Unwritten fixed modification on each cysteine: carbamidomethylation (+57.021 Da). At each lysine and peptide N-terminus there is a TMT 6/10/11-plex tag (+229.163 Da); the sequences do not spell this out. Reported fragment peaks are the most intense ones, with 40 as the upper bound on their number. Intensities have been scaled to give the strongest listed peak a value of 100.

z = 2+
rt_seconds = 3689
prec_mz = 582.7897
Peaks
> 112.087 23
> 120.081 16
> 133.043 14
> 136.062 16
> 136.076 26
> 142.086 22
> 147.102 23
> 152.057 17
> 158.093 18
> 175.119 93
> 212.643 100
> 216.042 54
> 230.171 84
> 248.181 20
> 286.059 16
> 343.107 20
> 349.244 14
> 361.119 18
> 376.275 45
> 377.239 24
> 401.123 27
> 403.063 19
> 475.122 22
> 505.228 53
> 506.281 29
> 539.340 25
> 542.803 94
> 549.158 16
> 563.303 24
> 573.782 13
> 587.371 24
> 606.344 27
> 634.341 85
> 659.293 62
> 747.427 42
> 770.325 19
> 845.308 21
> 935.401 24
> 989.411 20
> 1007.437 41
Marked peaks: 175.119 -> y1; 659.293 -> y5; 377.239 -> b1; 506.281 -> b2; 563.303 -> b3; 634.341 -> b4; 747.427 -> b5; 158.093 -> y1-NH3; 401.123 -> y2-NH3; 770.325 -> y6-H2O; 349.244 -> a1; 606.344 -> a4; 573.782 -> precursor-H2O++; 112.087 -> immonium R-NH3; 120.081 -> immonium F; 136.076 -> immonium Y; 216.042 -> immonium Y(ph); 230.171 -> tag ion
Top candidate: FEGAIY[+79.9663]R, 99%
Modified residues: phosphorylation on Y6 | Elemental formula: C48[13C]4H79N11[15N]O16P | Calculated mass: 1163.5579 Da | Share of listed intensity explained: 50% | Bonds covered: 6 of 6 | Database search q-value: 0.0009 | Protein match: Trifunctional purine biosynthetic protein adenosine-3 (GART, P22102) | Species: Homo sapiens | Stretches of unproven order: none

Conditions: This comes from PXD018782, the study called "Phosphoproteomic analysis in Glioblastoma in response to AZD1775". Organism: Homo sapiens. Sample details: strain: patient-derived xenograft line GBM22; material: glioblastoma xenograft tumour tissue; health: glioblastoma; method: TMT6plex labelling. Protein digestion was performed with trypsin. Frag. method: HCD.